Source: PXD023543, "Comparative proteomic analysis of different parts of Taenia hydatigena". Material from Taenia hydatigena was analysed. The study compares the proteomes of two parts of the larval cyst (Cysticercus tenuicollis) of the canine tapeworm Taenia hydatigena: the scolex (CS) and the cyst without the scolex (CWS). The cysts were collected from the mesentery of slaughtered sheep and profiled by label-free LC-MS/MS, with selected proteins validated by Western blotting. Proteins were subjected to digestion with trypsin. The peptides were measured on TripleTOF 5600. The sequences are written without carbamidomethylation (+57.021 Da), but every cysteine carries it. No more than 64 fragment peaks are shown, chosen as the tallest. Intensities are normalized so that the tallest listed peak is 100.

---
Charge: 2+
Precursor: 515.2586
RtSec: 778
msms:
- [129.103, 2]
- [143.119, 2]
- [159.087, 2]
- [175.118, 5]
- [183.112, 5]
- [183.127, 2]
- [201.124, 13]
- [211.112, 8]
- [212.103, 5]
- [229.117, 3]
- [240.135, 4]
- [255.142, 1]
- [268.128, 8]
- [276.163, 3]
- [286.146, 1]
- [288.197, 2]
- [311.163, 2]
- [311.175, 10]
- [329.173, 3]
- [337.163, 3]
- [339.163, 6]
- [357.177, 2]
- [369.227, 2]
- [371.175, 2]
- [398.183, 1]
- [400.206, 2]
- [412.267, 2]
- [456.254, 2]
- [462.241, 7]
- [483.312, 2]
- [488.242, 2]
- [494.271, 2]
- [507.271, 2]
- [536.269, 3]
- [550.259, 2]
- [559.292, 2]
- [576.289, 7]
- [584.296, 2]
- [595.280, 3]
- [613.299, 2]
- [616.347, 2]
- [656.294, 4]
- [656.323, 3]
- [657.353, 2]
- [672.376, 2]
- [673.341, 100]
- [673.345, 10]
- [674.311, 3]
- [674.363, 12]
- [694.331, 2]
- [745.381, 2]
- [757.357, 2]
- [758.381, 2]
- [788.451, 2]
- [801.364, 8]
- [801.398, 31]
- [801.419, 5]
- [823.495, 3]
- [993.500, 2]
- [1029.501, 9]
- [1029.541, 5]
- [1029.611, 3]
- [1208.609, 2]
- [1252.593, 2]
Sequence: EVGAPNWTR
Match probability: 99%
Modifications: none
Calculated monoisotopic mass: 1028.5039 Da
Precursor error: -1.3 ppm
Share of listed intensity explained: 55%
Bonds covered: 6 of 8
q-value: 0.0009
Order not shown by the fragments: E1-V2, G3-A4
Explained peaks: 175.118 [y1]; 201.124 [a2]; 212.103 [internal PN]; 229.117 [b2]; 268.128 [b3-H2O]; 276.163 [y2]; 339.163 [b4-H2O]; 357.177 [b4]; 398.183 [internal PNW]; 462.241 [y3]; 550.259 [b6-H2O]; 576.289 [y4]; 673.341 [y5]; 801.398 [y7]